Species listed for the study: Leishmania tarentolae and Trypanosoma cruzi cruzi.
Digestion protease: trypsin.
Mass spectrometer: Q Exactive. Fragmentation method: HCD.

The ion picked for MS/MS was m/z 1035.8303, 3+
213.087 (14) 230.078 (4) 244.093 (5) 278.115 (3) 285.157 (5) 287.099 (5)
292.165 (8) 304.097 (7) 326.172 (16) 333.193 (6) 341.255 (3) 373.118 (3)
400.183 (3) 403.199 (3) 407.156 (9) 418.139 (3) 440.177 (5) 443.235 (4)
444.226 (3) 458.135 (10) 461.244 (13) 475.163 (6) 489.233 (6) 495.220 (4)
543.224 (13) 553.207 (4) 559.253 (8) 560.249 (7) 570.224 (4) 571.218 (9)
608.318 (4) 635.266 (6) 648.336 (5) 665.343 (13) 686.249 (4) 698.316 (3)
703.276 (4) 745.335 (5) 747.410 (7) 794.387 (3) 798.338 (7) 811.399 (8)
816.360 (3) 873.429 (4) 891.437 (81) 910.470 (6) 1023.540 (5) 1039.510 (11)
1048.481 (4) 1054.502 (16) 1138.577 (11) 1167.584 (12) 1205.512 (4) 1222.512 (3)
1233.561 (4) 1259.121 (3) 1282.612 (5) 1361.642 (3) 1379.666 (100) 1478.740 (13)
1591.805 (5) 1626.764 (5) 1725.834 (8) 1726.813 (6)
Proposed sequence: GMDNGIDLYNEYKIVPDLYPEGFQWK at M+1 - fairly high
Calculated mass: 3103.4637 Da
Neutral mass: 3104.469 Da (M+1 peak)
Order taken from the database: G1-D3, Y9-E11, Y12-K13, F23-Q24, W25-K26
Marked peaks:
internal PD: 213.087
internal DN: 230.078
internal NE: 244.093
internal YN: 278.115
internal NGI: 285.157
internal DNG: 287.099
internal YK: 292.165
b3: 304.097
internal PDL: 326.172
y2: 333.193
internal KIV: 341.255
internal DNGI: 400.183
internal YNE: 407.156
b4: 418.139
y3-17: 444.226
b5-17: 458.135
b5: 475.163
internal PDLY: 489.233
internal PEGFQ: 559.253
internal YNEY: 570.224
b6-17: 571.218
y4: 608.318
y5: 665.343
b7-17: 686.249
b7: 703.276
internal PEGFQW: 745.335
y6: 794.387
b8-18: 798.338
b8: 816.360
y7-18: 873.429
y7: 891.437
y8: 1054.502
y9: 1167.584
b11: 1222.512
y20^2+: 1259.121
y10: 1282.612
y11-18: 1361.642
y11: 1379.666
y12: 1478.740
y13: 1591.805
b14: 1626.764
b15: 1725.834